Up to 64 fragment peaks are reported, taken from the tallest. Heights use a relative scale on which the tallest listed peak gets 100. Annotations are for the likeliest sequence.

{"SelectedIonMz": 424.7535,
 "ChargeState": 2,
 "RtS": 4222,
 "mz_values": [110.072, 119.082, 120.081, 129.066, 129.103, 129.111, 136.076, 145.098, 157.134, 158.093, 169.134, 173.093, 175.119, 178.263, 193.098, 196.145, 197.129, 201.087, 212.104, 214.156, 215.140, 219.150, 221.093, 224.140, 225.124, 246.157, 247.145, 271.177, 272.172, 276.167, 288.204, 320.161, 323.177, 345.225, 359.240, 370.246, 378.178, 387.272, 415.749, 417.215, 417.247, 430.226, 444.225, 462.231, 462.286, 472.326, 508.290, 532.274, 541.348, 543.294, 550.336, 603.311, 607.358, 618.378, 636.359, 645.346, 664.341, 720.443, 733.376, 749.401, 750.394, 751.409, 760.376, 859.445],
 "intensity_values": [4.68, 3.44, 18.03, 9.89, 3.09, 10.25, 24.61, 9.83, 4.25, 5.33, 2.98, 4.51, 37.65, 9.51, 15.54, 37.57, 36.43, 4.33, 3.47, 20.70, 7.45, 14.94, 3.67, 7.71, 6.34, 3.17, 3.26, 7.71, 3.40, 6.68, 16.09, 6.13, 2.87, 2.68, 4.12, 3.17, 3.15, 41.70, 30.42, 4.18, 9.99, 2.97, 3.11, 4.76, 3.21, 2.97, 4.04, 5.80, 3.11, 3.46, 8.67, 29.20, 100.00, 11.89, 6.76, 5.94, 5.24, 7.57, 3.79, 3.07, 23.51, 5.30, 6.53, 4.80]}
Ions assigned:
y1: 175.119
y2: 288.204
y3: 387.272
y4: 550.336
y5: 607.358
y6: 720.443
b4: 462.231
y1-NH3: 158.093
y3-NH3: 370.246
b2-H2O: 224.140
b2-NH3: 225.124
b4-H2O: 444.225
b5-H2O: 543.294
a2: 214.156
a3: 271.177
prec-H2O^2: 415.749
internal GY-CO: 193.098
internal GY: 221.093
internal GYV: 320.161
Y immonium: 136.076
Possible identities:
- QIGYVIR [confident]
Modifications: none
Calculated mass: 847.4916 Da
Matched intensity: 50%
Bond coverage: 6 of 6
Species: Rhizobium etli

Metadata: The sample comes from Rhizobium etli CFN 42. Sample details: strain: CFN42; material: free-living cells; setting: free-living culture; time: 6 h growth; medium: minimal medium with ammonium chloride and succinate. Digested with trypsin. Acquired on LTQ with HCD.